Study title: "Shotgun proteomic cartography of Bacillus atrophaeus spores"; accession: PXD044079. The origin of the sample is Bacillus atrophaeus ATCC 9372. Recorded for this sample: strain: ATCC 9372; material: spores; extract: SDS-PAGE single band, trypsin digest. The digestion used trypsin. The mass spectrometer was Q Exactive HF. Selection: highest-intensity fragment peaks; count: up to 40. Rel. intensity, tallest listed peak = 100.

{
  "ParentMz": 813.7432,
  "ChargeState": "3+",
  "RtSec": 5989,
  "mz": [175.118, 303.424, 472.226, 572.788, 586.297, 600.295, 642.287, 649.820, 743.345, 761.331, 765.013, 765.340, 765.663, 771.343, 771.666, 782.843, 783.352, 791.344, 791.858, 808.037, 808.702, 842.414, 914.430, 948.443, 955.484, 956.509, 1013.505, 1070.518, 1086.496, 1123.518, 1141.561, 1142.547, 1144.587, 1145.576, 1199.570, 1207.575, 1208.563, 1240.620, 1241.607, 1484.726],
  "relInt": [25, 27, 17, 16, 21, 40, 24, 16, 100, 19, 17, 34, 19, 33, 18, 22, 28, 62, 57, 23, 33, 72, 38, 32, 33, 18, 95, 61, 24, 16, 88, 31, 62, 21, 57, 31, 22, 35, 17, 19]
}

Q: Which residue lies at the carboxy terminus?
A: R = arginine.

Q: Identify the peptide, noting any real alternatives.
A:
* VSLHQGEYVWVADLVTSEHNR (confident, 99%)

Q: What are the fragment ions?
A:
175.118: y1+ +R
642.287: y5+
743.345: y6+ +T
842.414: y7+ +V
955.484: y8+ +L
1070.518: y9+ +D
1141.561: y10+ +A
1240.620: y11+ +V
914.430: b8+
1013.505: b9+ +V
1199.570: b10+ +W
600.295: b10++
649.820: b11++ +V
1484.726: b13+ +AD

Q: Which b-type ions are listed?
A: b8, b9, b10, b11 and b13.

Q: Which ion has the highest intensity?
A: The peak at m/z 743.345 belongs to y6+, i.e. the last 6 residues (TSEHNR), charge 1+.

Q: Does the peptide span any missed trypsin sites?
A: No.

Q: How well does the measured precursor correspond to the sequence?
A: With a calculated m/z of 813.7399, the error comes to +4.1 ppm.